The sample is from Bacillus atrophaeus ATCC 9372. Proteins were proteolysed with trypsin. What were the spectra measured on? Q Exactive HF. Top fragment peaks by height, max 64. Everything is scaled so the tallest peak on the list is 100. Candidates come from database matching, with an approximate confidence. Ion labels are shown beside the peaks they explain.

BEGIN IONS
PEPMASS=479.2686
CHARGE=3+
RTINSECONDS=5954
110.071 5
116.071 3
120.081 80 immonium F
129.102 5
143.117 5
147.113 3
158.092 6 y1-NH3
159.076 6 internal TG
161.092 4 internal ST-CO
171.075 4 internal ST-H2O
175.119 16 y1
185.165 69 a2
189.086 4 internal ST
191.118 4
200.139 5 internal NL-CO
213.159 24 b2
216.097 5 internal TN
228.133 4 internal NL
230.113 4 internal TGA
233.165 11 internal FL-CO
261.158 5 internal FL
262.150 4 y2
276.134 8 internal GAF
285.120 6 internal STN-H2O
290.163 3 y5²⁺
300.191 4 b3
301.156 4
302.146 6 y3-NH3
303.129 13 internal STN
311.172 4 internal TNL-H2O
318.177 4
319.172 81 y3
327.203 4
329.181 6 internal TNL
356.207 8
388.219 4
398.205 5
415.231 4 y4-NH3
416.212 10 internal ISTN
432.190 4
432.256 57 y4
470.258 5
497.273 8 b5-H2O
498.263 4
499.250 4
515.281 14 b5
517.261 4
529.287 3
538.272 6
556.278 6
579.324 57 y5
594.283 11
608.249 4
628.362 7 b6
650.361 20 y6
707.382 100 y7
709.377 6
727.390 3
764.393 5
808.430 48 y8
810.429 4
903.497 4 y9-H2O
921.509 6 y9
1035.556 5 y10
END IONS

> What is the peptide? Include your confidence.
VISTNLTGAFLGSR [confident]

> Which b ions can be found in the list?
b2, b3, b5 and b6.